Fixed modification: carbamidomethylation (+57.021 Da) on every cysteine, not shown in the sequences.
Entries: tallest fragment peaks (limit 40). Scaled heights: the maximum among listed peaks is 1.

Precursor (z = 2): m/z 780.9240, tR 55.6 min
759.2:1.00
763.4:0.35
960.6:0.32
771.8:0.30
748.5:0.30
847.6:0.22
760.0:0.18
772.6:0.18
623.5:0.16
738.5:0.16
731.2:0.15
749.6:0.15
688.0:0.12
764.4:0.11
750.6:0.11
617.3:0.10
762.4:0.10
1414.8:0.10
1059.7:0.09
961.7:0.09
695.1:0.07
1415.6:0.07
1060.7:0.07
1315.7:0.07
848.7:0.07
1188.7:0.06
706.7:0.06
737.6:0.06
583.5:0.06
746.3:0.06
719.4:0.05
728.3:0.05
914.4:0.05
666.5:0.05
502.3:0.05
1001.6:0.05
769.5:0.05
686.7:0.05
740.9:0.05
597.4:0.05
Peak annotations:
  617.3 y6
  748.5 y7
  847.6 y8
  960.6 y9
  1059.7 y10
  1188.7 y11
  623.5 y12^2
  688.0 y13^2
  502.3 b5
  1315.7 b13
  1414.8 b14
  771.8 p-H2O^2
  749.6 y7 13C
  848.7 y8 13C
  961.7 y9 13C
  1060.7 y10 13C
Candidate peptides:
1. VSEGEVLVMRSGAVK - 99%
Elemental formula: C66H117N19O22S
Share of listed intensity explained: 42%
Cleavages seen: 10 of 14
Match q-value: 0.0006
Protein match: Uncharacterized beta-barrel protein YwiB (ywiB, O07624)
Residues: 58-72
Organism: Bacillus subtilis
Residues the ladder does not order: V1-S2, R10-A13

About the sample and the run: The sample comes from Bacillus subtilis subsp. subtilis str. 168. Sample conditions: strain: 168 trp+; material: cells; extract: Lys-C digest; method: LTQ Orbitrap Elite, CID. Fragmentation was done with CID. The fragment scans are low resolution (about ±0.5 m/z).